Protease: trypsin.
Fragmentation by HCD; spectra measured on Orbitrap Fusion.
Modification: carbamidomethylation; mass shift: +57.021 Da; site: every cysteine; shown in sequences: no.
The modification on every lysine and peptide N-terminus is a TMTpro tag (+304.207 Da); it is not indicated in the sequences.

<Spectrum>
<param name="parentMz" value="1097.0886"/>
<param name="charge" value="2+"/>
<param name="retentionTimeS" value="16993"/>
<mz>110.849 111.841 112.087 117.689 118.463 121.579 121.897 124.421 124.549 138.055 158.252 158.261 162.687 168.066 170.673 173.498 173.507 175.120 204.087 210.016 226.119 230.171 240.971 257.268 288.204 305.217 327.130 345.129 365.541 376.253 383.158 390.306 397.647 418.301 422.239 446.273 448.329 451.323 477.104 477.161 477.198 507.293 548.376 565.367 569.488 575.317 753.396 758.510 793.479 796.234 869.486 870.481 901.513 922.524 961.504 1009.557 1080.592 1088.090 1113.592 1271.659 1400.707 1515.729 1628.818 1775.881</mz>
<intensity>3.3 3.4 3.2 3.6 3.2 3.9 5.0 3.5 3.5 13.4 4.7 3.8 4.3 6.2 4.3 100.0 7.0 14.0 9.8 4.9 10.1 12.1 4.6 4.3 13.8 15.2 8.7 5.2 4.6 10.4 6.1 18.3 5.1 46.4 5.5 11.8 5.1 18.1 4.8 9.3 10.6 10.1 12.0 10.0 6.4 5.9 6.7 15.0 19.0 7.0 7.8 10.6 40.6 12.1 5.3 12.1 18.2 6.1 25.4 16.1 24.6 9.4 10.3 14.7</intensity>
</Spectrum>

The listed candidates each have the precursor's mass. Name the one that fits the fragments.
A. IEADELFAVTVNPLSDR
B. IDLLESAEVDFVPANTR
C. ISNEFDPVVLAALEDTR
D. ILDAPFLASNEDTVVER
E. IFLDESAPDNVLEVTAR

Choice E (IFLDESAPDNVLEVTAR).

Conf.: 99%
Peak annotations: {"R-NH3 immonium": 112.087, "y1": 175.120, "whole tag": 305.217, "int PDN": 327.130, "a1": 390.306, "b1": 418.301, "y4": 446.273, "b2": 565.367, "y5": 575.317, "b4": 793.479, "y8": 901.513, "b5": 922.524, "b6": 1009.557, "b7": 1080.592, "precursor-H2O 2+": 1088.090, "y10": 1113.592, "y12": 1271.659, "y13": 1400.707, "y14": 1515.729, "y15": 1628.818, "y16": 1775.881}